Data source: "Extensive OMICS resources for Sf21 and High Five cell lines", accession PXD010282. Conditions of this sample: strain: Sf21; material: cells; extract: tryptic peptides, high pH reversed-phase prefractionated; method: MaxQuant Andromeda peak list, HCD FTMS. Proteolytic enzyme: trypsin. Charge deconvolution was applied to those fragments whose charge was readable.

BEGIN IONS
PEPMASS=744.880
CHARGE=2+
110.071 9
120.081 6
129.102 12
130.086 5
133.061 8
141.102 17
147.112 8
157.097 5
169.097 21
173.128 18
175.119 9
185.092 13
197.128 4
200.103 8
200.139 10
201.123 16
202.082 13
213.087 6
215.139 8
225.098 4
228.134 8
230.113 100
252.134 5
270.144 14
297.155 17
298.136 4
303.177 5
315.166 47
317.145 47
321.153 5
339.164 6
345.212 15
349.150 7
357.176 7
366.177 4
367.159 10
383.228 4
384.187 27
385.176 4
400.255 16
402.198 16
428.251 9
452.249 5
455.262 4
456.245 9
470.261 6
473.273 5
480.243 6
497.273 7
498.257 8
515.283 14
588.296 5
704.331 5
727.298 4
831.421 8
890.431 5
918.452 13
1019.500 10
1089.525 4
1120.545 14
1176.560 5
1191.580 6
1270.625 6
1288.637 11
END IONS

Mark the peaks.
y1 +K	147.112
y3 +PT	345.212
y4 +Q	473.273
y5 +D	588.296
y8 +GSV	831.421
y9 +S	918.452
y10 +T	1019.500
y11 +T	1120.545
y12 +A	1191.580
y13 +P	1288.637
b2 +SL	201.123
b5 +PAT	470.261
y1-H2O	129.102
y1-NH3	130.086
y4-H2O	455.262
y4-NH3	456.245
y13-H2O	1270.625
b5-H2O	452.249
a2	173.128
int PAT-H2O	252.134
int PAT	270.144
int LPAT	383.228

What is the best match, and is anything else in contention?
SLPATTSGSVDQPTK, probability 0.99

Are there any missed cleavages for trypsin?
No, none.

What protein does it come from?
E3 ubiquitin-protein ligase CBL (LOC118276676, A0A9R0EZ85, Spodoptera frugiperda), residues 848 to 862; the same sequence is also encoded elsewhere (other genes: 1).

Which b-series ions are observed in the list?
b2 and b5.

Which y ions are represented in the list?
y1, y3, y4, y5, y8, y9, y10, y11, y12 and y13.